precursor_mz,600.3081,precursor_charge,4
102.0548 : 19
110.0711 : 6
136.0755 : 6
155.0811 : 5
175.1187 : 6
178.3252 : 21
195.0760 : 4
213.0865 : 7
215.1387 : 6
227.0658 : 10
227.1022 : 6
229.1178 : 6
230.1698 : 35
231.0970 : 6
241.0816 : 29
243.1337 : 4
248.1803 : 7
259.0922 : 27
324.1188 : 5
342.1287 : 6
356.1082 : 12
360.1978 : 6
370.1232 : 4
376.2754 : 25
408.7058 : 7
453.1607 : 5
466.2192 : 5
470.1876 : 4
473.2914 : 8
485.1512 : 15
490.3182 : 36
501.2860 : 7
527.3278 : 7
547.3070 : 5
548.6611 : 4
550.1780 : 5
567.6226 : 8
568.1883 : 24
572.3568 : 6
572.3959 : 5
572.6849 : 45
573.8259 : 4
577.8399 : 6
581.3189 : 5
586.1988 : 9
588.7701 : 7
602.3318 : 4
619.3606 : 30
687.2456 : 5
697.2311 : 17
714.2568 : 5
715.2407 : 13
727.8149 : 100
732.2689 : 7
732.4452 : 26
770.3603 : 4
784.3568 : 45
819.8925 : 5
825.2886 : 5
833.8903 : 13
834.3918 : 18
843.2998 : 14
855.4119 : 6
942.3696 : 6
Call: [TMT6plex]-EADRN[Deamidated]DSGTYDLVLENK[TMT6plex] - moderate
Peak assignments: 376.2754: y1+, 490.3182: y2+, 619.3606: y3+, 732.4452: y4+, 408.7058: b5++, 466.2192: b6++, 588.7701: b9++, 727.8149: b11++, 784.3568: b12++, 833.8903: b13++, 473.2914: y2-NH3+, 602.3318: y3-NH3+, 102.0548: imm(E), 136.0755: imm(Y), 230.1698: intact tag, 834.3918: b13++ 13C

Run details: The material is from Mus musculus. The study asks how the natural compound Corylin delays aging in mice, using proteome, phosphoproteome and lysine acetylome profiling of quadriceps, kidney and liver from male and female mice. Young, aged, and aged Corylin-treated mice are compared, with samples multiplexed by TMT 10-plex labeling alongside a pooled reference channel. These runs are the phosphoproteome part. Conditions of this sample: strain: C57BL/6J; material: quadriceps muscle; extract: TiO2 phosphopeptide enrichment (acetyl-lysine flow-through); sex: male; mixed groups: young, aged, aged + Corylin, pooled reference. Cleaved with trypsin. What were the spectra measured on? Orbitrap Fusion Lumos.